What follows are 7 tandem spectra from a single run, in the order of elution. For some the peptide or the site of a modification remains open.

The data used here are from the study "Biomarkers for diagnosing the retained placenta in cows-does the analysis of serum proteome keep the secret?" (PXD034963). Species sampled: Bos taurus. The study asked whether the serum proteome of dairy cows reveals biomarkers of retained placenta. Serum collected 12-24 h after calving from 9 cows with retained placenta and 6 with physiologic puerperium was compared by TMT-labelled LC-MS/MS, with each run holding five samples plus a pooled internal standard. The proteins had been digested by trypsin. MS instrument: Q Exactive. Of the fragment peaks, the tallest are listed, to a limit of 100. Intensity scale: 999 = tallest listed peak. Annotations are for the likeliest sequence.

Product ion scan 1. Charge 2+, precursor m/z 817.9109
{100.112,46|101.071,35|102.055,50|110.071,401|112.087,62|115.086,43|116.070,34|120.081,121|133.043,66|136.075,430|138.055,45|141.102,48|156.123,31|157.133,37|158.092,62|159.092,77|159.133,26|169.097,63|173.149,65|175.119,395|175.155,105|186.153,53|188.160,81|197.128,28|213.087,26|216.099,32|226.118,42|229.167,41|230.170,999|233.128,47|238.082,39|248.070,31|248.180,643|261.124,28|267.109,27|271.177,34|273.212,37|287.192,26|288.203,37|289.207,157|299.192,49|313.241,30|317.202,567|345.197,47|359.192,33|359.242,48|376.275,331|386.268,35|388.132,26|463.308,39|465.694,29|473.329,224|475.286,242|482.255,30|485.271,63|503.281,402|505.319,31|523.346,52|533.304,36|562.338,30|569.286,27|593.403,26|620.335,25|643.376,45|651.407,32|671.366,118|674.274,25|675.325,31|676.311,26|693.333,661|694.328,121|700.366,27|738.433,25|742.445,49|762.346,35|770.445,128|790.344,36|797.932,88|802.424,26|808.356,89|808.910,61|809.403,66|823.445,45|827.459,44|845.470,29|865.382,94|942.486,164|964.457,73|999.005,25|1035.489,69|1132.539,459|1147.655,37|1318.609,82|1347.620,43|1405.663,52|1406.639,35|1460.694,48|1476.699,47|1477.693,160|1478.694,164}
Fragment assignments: y1 +R = 175.119 | y2 +I = 288.203 | y3 +A = 359.242 | y5 +SS = 533.304 | y6 +C(cam) = 693.333 | y7 +N(deam) = 808.356 | y8 +G = 865.382 | y9 +V = 964.457 | y10 +A = 1035.489 | y11 +P = 1132.539 | y12 +W = 1318.609 | b1 +(tmt)-S = 317.202 | b2 +W = 503.281 | b4 +PA = 671.366 | b5 +V = 770.445 | b6 +G = 827.459 | b7 +N(deam) = 942.486 | b11 = 1347.620 | b12 +I = 1460.694 | y1-NH3 = 158.092 | y2-NH3 = 271.177 | y6-H2O = 675.325 | y6-NH3 = 676.311 | y7-H2O = 790.344 | b2-H2O = 485.271 | a1 = 289.207 | a2 = 475.286 | a4 = 643.376 | a5 = 742.445 | precursor-H2O 2+ = 808.910 | precursor-NH3 2+ = 809.403 | internal PA-CO = 141.102 | internal PA = 169.097 | internal C(cam)S = 248.070 | internal SSAI = 359.192 | imm R-NH3 = 112.087 | imm C(cam) = 133.043 | imm W = 159.092 | intact tag = 230.170
Top candidate: (tmt)-SWPAVGN(deam)C(cam)SSAIR (near certain)
Elemental formula: C67[13C]4H112N19[15N]O22S
Precursor error: -0.8 ppm
Protein match: Hemopexin (HPX, Q3SZV7)
Species: Bos taurus
Observed mass: 1633.807 Da

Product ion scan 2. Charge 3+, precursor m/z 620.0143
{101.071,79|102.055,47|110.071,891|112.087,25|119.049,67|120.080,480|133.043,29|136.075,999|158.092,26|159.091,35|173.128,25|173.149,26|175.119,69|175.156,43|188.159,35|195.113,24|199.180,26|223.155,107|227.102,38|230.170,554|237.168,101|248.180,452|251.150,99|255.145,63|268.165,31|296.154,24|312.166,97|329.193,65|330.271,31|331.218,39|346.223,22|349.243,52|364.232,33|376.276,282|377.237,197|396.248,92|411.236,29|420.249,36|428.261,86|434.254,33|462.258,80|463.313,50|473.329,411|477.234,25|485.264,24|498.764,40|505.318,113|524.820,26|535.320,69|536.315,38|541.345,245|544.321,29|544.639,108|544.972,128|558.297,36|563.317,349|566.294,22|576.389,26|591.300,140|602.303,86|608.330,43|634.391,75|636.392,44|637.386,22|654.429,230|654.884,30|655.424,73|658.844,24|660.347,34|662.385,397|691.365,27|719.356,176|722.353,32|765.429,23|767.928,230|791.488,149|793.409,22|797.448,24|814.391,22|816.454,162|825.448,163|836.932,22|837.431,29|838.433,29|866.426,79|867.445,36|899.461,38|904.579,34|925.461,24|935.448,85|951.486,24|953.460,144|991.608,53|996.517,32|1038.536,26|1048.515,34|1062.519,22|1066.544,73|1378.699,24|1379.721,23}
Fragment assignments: y1 +R = 175.119 | y3 +GP = 329.193 | y4 +V = 428.261 | y5 +I = 541.345 | y6 +I = 654.429 | y7 +H = 791.488 | y7 2+ = 396.248 | y8 +I = 904.579 | y9 +S = 991.608 | b1 +(tmt)-T = 331.218 | b2 +M = 462.258 | b3 +E = 591.300 | b4 +Q = 719.356 | b5 +F = 866.426 | b6 +S = 953.460 | b7 +I = 1066.544 | b8 2+ +H = 602.303 | b9 2+ +I = 658.844 | y1-NH3 = 158.092 | y2-NH3 = 255.145 | y3-NH3 = 312.166 | y4-NH3 = 411.236 | b6-H2O = 935.448 | a4 = 691.365 | a5 = 838.433 | a6 = 925.461 | internal IHI = 364.232 | imm Q = 101.071 | imm E = 102.055 | imm H = 110.071 | imm R-NH3 = 112.087 | imm F = 120.080 | intact tag = 230.170
Top candidate: (tmt)-TMEQFSIHIIVGPR via the M+1 peak (near certain)
Elemental formula: C81[13C]4H138N21[15N]O22S
Protein match: Inter-alpha-trypsin inhibitor heavy chain H1 (ITIH1, Q0VCM5)
Species: Bos taurus
Observed mass: 1857.021 Da (M+1 peak)

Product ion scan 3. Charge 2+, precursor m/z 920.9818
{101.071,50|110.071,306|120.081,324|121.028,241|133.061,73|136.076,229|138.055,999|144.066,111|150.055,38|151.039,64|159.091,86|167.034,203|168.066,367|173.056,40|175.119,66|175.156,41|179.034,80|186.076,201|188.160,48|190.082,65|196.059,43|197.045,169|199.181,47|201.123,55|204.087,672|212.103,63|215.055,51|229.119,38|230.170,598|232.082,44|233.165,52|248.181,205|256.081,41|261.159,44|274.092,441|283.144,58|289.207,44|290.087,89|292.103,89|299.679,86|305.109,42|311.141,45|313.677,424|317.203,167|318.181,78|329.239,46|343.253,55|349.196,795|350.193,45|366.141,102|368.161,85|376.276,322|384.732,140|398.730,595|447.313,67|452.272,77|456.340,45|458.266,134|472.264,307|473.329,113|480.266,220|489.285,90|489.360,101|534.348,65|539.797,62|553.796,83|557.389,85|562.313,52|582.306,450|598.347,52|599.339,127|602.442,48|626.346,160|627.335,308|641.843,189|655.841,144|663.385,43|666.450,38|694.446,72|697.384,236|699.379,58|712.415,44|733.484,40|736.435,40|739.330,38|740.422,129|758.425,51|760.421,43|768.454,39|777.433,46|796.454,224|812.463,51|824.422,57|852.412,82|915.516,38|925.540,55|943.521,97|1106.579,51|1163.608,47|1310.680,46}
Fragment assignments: y1 +N = 133.061 | y2 +G = 190.082 | y3 +N(deam) = 305.109 | b3 +(tmt)-GTT = 489.285 | b4 +H = 626.346 | b5 +A = 697.384 | b6 +V = 796.454 | b7 +F = 943.521 | b7 2+ = 472.264 | b8 +Y = 1106.579 | b8 2+ = 553.796 | b9 +G = 1163.608 | b9 2+ = 582.306 | b10 +F = 1310.680 | b10 2+ = 655.841 | y2-NH3 = 173.056 | a4 = 598.347 | a6 = 768.454 | internal AVF = 318.181 | internal FYG = 368.161 | imm H = 110.071 | imm F = 120.081 | imm Y = 136.076 | intact tag = 230.170
Top candidate: (tmt)-GTTHAVFYGFLLN(deam)GN (likely); alternatively (tmt)-GTTHAVFYGFLLNGN via the M+1 peak (long shot)
Deamidation and a 13C precursor both add about 1 Da.
Observed mass: 1839.949 Da

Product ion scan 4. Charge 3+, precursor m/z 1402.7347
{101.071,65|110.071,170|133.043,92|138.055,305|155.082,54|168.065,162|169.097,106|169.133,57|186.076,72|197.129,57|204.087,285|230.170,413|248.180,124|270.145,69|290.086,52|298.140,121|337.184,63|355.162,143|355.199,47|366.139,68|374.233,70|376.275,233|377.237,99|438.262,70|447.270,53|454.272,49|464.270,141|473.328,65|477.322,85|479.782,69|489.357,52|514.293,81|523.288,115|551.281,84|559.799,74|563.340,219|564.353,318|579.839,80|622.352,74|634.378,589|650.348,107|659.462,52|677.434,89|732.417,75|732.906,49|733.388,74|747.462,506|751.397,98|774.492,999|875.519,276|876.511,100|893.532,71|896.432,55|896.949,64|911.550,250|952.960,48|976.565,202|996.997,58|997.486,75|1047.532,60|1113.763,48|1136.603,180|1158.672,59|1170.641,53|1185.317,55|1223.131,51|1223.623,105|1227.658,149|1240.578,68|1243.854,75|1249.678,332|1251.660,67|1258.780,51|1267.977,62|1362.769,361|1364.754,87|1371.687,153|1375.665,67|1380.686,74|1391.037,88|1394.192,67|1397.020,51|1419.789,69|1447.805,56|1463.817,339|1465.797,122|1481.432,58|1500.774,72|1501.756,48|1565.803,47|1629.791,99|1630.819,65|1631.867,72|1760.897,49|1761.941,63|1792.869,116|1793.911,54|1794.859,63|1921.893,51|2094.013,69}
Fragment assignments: y1 +K(tmt) = 376.275 | y2 +T = 477.322 | y3 +S = 564.353 | y4 +I = 677.434 | y5 +P = 774.492 | y6 +H = 911.550 | y8 +C(cam)V = 1170.641 | y9 +G = 1227.658 | y11 +C(cam)L = 1500.774 | y13 +YE = 1792.869 | y13 2+ = 896.949 | y20 2+ = 1223.131 | y23 2+ +PAE = 1371.687 | b1 +(tmt)-F = 377.237 | b2 +S = 464.270 | b3 +V = 563.340 | b4 +A = 634.378 | b5 +I = 747.462 | b6 +Q = 875.519 | b7 +T = 976.565 | b8 +C(cam) = 1136.603 | b9 +L = 1249.678 | b10 +I = 1362.769 | b11 +T = 1463.817 | y6-H2O = 893.532 | y6-H2O 2+ = 447.270 | internal GP = 155.082 | internal PA = 169.097 | internal PV-CO = 169.133 | internal PV = 197.129 | internal TPA = 270.145 | internal PAE = 298.140 | internal PAEG = 355.162 | internal PAEGPV = 551.281 | imm Q = 101.071 | imm H = 110.071 | imm C(cam) = 133.043 | intact tag = 230.170 | y20 2+ M+1 = 1223.623
Top candidate: (tmt)-FSVAIQTC(cam)LITPAEGPVVTAQYEC(cam)LGC(cam)VHPISTK(tmt) via the M+1 peak (near certain)
Elemental formula: C181[13C]8H304N44[15N]2O55S3
Observed mass: 4205.182 Da (M+1 peak)

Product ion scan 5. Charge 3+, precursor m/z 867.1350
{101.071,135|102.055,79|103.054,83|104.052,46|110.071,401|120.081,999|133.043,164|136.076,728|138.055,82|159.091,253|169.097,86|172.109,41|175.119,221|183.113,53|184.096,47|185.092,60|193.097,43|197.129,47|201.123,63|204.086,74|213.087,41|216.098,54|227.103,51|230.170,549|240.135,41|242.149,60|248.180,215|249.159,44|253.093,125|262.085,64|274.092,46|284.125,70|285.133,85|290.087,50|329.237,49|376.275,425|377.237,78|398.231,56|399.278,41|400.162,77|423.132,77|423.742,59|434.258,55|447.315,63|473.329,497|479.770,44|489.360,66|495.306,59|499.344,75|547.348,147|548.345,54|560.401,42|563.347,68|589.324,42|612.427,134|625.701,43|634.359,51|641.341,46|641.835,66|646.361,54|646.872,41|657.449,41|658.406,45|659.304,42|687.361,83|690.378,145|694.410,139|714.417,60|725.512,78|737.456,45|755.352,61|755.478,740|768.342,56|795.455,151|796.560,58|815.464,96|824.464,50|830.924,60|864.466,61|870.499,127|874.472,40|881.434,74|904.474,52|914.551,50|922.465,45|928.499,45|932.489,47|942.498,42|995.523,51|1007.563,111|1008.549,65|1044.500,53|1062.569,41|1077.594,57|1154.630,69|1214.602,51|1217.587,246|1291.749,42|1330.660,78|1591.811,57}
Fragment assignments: y1 +R = 175.119 | y7 = 755.478 | y8 +D = 870.499 | y9 +H = 1007.563 | y10 +F = 1154.630 | y11 2+ +L = 634.359 | b1 +(tmt)-F = 377.237 | b2 +G = 434.258 | b3 +I = 547.348 | b4 +F = 694.410 | b5 +T = 795.455 | b8 +C(cam)FD = 1217.587 | b9 +I = 1330.660 | y7-H2O = 737.456 | internal DPA = 284.125 | internal FHD = 400.162 | internal C(cam)FD = 423.132 | imm H = 110.071 | imm F = 120.081 | imm C(cam) = 133.043 | intact tag = 230.170
Top candidate: (tmt)-FGIFTC(cam)FDILFHDPAVTLVR via the M+2 peak (near certain)
Elemental formula: C121[13C]4H186N27[15N]O30S
Protein match: Pantetheinase (VNN1, Q58CQ9)
Species: Bos taurus
Observed mass: 2598.383 Da (M+2 peak)

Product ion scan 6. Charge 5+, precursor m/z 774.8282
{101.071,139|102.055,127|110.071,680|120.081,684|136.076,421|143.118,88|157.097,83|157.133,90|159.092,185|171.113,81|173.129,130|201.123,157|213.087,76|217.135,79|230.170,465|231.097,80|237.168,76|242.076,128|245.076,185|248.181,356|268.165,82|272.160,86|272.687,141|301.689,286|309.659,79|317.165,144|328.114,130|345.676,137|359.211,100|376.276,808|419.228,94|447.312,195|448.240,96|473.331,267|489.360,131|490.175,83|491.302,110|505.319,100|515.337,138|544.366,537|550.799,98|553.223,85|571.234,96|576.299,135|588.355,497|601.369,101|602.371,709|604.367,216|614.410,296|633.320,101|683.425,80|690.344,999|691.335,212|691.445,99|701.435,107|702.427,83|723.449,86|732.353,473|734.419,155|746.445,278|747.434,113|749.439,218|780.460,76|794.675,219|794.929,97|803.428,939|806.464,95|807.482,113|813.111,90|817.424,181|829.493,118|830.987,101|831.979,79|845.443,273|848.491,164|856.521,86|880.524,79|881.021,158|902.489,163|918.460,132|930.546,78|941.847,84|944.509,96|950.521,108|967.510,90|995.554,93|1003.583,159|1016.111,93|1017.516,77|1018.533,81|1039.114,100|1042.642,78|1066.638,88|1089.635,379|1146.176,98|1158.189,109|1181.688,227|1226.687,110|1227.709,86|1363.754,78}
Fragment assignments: y1 +K(tmt) = 376.276 | y2 +E = 505.319 | y3 +P = 602.371 | y3 2+ = 301.689 | y4 +F = 749.439 | y8 = 1089.635 | y9 +H = 1226.687 | b2 +(tmt)-SM = 448.240 | b3 +Q = 576.299 | b4 +G = 633.320 | b5 +G = 690.344 | b6 +L = 803.428 | b7 +V = 902.489 | internal TVA = 272.160 | internal TAFV = 419.228 | imm Q = 101.071 | imm E = 102.055 | imm H = 110.071 | imm F = 120.081 | intact tag = 230.170
Top candidate: (tmt)-SMQGGLVGSDETVALTAFVVIALH(ox)HGLAVFPEK(tmt) via the M+2 peak (likely); alternatively (tmt)-SMQGGLVGSDETVALTAFVVIALHH(ox)GLAVFPEK(tmt) via the M+2 peak (long shot)
Positional isomers that this scan does not fully resolve.
Protein match: Complement component 4A (C4A, A0AAA9S3H4)
Species: Bos taurus
Observed mass: 3869.105 Da (M+2 peak)

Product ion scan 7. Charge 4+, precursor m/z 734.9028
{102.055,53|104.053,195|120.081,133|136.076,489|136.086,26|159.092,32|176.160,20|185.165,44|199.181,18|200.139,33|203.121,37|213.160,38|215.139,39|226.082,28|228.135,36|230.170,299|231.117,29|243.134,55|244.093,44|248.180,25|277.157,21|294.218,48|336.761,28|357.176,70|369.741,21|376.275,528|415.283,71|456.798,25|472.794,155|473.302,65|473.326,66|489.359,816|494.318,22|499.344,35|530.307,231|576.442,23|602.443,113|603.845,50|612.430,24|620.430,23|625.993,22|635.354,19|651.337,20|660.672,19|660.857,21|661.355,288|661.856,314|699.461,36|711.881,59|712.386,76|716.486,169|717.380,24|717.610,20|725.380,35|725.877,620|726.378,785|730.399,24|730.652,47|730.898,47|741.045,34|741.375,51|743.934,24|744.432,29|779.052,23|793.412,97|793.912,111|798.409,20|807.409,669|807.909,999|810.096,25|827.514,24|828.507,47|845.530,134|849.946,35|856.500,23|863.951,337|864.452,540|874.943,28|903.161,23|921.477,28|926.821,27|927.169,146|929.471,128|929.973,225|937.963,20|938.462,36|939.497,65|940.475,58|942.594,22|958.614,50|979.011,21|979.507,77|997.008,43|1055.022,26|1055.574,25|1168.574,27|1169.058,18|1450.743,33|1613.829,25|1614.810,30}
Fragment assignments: y1 +K(tmt) = 376.275 | y2 +I = 489.359 | y3 +I = 602.443 | y4 +N = 716.486 | y10 2+ = 743.934 | y13 2+ +FDE = 939.497 | y14 2+ +D = 997.008 | b1 2+ +(tmt)-K(tmt) = 294.218 | b3 2+ +LE = 415.283 | b4 2+ +D = 472.794 | b5 2+ +D = 530.307 | b6 2+ +F = 603.845 | b7 2+ +D = 661.355 | b8 +E = 1450.743 | b8 2+ = 725.877 | b9 2+ +Y = 807.409 | b10 2+ +I = 863.951 | b11 2+ +M = 929.471 | b12 2+ +V = 979.011 | y4-NH3 = 699.461 | b9-H2O 2+ = 798.409 | precursor-H2O 4+ = 730.399 | precursor-NH3 4+ = 730.652 | internal VI-CO = 185.165 | internal NI-CO = 200.139 | internal MV-CO = 203.121 | internal VI = 213.160 | internal LE-CO = 215.139 | internal NI = 228.135 | internal MV = 231.117 | internal LE = 243.134 | internal YI = 277.157 | imm E = 102.055 | imm M = 104.053 | imm F = 120.081 | imm Y = 136.076 | intact tag = 230.170 | b7 2+ M+1 = 661.856 | b8 2+ M+1 = 726.378 | precursor-NH3 4+ M+1 = 730.898 | y10 2+ M+1 = 744.432 | b9 2+ M+1 = 807.909 | b10 2+ M+1 = 864.452 | b11 2+ M+1 = 929.973
Top candidate: (tmt)-K(tmt)LEDDFDEYIMVIENIIK(tmt) with a sodium ion in place of a proton (+21.982 Da); the site is not settled (very likely)
Protein match: Complement C3 (C3, Q2UVX4)
Species: Bos taurus
Observed mass: 2935.582 Da